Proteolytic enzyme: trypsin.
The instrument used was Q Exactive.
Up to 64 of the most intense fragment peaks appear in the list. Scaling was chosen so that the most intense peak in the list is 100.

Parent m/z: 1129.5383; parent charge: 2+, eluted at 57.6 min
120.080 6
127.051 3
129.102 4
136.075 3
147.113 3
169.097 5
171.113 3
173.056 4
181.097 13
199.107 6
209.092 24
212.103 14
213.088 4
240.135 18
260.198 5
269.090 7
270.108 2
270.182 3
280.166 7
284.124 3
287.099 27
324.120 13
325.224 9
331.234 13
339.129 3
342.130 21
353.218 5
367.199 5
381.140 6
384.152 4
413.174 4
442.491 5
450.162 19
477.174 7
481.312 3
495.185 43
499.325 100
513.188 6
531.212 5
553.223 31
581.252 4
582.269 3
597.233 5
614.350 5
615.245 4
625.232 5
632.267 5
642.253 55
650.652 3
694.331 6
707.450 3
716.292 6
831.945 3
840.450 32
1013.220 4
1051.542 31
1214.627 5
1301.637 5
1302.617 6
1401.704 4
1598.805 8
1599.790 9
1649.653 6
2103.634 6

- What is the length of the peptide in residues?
  Length: 21 residues.

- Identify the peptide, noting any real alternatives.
  1. EPDGNFPTVSYPNPEDPAALK - 0.99

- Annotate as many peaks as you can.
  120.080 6 imm. F
127.051 3 ?
129.102 4 y1-H2O
136.075 3 imm. Y
147.113 3 y1
169.097 5 int PA
171.113 3 ?
173.056 4 int DG
181.097 13 ?
199.107 6 a2
209.092 24 b2-H2O
212.103 14 int PN
213.088 4 int PD
240.135 18 int PAA
260.198 5 y2
269.090 7 ?
270.108 2 int PDG
270.182 3 ?
280.166 7 ?
284.124 3 int DPA
287.099 27 int DGN
324.120 13 b3-H2O
325.224 9 ?
331.234 13 y3
339.129 3 ?
342.130 21 b3
353.218 5 int PAAL
367.199 5 ?
381.140 6 b4-H2O
384.152 4 int PDGN
413.174 4 ?
442.491 5 ?
450.162 19 ?
477.174 7 ?
481.312 3 ?
495.185 43 b5-H2O
499.325 100 y5
513.188 6 b5
531.212 5 ?
553.223 31 int PNPED
581.252 4 ?
582.269 3 ?
597.233 5 ?
614.350 5 y6
615.245 4 ?
625.232 5 ?
632.267 5 ?
642.253 55 b6-H2O
650.652 3 ?
694.331 6 ?
707.450 3 ?
716.292 6 ?
831.945 3 ?
840.450 32 y8
1013.220 4 ?
1051.542 31 y10
1214.627 5 ?
1301.637 5 y12
1302.617 6 ?
1401.704 4 ?
1598.805 8 y15
1599.790 9 ?
1649.653 6 ?
2103.634 6 ?

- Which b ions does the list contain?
  b3 and b5.

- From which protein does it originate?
  Phospho-sugar mutase (pgcA, A0A0B7H150, Treponema phagedenis), residues 270 to 290.

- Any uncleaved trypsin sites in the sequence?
  Missed cleavages: none.